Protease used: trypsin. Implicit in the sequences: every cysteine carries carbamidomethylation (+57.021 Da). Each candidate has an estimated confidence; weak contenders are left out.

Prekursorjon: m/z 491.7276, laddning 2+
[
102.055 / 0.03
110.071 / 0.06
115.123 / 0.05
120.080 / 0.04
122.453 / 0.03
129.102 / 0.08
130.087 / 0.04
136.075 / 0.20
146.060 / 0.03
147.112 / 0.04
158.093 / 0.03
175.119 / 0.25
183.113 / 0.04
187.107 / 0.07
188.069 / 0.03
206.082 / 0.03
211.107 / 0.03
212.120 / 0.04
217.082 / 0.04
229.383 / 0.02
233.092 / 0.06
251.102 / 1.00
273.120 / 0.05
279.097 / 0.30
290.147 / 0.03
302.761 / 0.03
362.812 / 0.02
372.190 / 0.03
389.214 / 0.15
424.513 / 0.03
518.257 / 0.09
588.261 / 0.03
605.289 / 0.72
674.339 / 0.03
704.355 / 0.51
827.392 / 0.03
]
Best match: DYVSEVDR (prob. 0.99)
Intensity explained: 82% | Backbone bonds with an ion: 6 of 7 | Observed mass: 981.441 Da | Order not fixed by the main ion series: D1-Y2
Annotation:
175.119 y1
290.147 y2
389.214 y3
518.257 y4
605.289 y5
704.355 y6
279.097 b2
158.093 y1-NH3
273.120 y2-NH3
372.190 y3-NH3
588.261 y5-NH3
251.102 a2
187.107 VS internal
217.082 SE internal
102.055 imm. E
136.075 imm. Y